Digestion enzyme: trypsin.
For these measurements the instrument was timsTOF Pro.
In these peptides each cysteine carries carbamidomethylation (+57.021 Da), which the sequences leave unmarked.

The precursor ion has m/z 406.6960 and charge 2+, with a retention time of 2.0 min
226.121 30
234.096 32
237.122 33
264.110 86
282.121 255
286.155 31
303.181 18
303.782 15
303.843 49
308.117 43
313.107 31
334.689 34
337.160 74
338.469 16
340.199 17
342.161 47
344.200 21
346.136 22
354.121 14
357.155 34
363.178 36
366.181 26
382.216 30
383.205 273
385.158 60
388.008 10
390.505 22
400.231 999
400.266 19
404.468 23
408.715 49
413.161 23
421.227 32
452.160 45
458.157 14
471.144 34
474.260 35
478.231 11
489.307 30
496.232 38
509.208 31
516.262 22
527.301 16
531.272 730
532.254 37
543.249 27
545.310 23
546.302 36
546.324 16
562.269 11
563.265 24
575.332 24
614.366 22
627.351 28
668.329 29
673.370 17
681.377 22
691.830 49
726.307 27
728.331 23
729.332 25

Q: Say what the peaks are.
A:
y3 +GAR	303.181
y4 +P	400.231
y5 +M	531.272
y6 +H	668.329
y7^2+ +G	363.178
b3 +SGH	282.121
b4 +M	413.161
y3-17	286.155
y4-17	383.205
b3-18	264.110
internal PGA	226.121

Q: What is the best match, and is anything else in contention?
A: SGHMPGAR (99%)

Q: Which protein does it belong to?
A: 3-mercaptopyruvate sulfurtransferase (BruAb1_1060, Q57D76), residues 194 to 201.

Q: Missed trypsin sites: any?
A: No site was missed.

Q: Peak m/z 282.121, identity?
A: Peak at m/z 282.121, assigned b3: the first 3 residues (SGH), charge 1+.